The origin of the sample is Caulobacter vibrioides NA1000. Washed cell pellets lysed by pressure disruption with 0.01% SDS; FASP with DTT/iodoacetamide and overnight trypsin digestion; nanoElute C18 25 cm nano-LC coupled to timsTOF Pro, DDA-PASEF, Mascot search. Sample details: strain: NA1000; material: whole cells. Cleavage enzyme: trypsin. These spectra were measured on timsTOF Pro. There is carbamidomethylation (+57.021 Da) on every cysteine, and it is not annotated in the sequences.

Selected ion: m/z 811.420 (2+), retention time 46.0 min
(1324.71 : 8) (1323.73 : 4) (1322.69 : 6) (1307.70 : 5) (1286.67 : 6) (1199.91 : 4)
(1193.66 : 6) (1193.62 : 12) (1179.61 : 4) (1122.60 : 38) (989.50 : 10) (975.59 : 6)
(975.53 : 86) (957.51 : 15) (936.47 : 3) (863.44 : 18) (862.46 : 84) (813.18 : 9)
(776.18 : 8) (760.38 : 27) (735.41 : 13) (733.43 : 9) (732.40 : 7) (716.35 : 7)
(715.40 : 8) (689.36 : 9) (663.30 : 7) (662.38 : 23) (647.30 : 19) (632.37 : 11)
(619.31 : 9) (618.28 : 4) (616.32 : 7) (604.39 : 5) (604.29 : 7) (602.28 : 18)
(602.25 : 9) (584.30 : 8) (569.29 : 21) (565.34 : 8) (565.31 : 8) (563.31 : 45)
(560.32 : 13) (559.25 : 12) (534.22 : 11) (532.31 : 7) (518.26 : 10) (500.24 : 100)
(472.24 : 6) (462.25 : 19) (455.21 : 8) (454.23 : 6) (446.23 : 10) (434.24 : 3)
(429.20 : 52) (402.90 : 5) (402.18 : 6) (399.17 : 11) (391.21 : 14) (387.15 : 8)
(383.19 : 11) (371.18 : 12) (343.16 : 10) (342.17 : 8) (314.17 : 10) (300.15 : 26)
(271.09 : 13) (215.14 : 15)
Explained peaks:
ion	m/z
y4	462.25
y5	563.31
y6	662.38
y8	862.46
y9	975.53
y10	1122.60
y11	1193.66
y12	1322.69
b3	300.15
b4	429.20
b5	500.24
b6	647.30
b7	760.38
y7-H2O	715.40
y9-H2O	957.51
a6	619.31
a7	732.40
int. ALE	314.17
Proposed peptide: DALEAFIEAVTDSLK 0.99
Modifications: none
Formula: C72H116N16O26
Calculated mass: 1620.8247 Da
Explained intensity: 56%
Backbone bonds with an ion: 8 of 14
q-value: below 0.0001
Source protein: DNA-binding protein HU (hup, B8GX11)
Protein positions: 24-38
Organism: Caulobacter vibrioides
Measured neutral mass: 1620.825 Da
Order not fixed by the main ion series: D1-L3, E8-A9, D12-K15